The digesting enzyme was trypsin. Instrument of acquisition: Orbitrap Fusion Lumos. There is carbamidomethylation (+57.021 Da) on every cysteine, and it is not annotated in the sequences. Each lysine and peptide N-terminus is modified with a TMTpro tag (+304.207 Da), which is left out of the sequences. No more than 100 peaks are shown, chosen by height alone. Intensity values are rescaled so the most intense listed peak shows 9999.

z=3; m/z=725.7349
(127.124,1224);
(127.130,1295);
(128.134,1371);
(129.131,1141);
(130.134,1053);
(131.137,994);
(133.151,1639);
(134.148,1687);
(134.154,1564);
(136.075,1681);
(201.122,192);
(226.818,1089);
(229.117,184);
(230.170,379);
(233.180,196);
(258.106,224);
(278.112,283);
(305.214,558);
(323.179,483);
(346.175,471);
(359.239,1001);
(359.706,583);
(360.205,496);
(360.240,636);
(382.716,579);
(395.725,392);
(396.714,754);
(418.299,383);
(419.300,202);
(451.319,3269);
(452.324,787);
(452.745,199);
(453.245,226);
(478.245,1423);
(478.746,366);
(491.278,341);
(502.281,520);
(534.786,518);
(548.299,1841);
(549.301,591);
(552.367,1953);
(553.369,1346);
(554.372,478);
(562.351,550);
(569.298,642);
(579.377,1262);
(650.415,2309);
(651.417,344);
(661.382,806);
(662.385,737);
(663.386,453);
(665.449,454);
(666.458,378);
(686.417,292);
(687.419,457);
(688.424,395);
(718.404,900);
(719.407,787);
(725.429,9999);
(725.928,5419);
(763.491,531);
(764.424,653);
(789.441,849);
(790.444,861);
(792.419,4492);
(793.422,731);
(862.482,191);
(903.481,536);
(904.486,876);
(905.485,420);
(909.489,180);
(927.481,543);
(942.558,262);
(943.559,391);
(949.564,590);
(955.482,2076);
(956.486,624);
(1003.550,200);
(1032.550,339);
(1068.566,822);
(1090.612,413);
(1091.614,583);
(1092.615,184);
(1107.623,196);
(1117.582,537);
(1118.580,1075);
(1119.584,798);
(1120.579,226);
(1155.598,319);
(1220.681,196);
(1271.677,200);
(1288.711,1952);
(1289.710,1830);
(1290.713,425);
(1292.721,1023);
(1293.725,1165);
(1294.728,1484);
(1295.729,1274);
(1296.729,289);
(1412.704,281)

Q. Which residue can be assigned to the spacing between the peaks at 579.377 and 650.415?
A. The peaks are 71.038 apart, matching alanine (A) with residue mass 71.037.

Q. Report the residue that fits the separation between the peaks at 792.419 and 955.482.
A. For a gap of 163.063, the match is tyrosine (Y), with residue mass 163.063.

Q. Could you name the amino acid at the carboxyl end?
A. Lysine, symbol K.

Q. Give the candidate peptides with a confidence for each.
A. GEGPFYLSAGEIAQK
Posterior probability: 99%

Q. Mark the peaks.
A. 792.419 is b5, 451.319 is y1, 650.415 is y3, 955.482 is b6, 548.299 is b3, 134.148 is reporter ion, 136.075 is imm. Y, 133.151 is reporter ion, 134.154 is reporter ion, 128.134 is reporter ion, 127.130 is reporter ion, 579.377 is y2, 127.124 is reporter ion, 129.131 is reporter ion, 130.134 is reporter ion, 131.137 is reporter ion, 1068.566 is b7, 452.324 is y1 13C, 793.422 is b5 13C, 764.424 is a5, 956.486 is b6 13C, 549.301 is b3 13C, 949.564 is y6, 305.214 is cleaved tag, 562.351 is y2-NH3, 763.491 is y4, 1090.612 is y8-NH3, 651.417 is y3 13C, 491.278 is b2, 1155.598 is b8, 1412.704 is b11, 258.106 is int(AGE), 1107.623 is y8, 201.122 is int(LS)
Probable second peptide in the scan: GGELGANVDIYNLTK, charge 3, m/z 724.74; its peaks: 552.367 is y2, 661.382 is b4, 665.449 is y3, 718.404 is b5, 789.441 is b6, 903.481 is b7, 942.558 is y5, 1117.582 is b9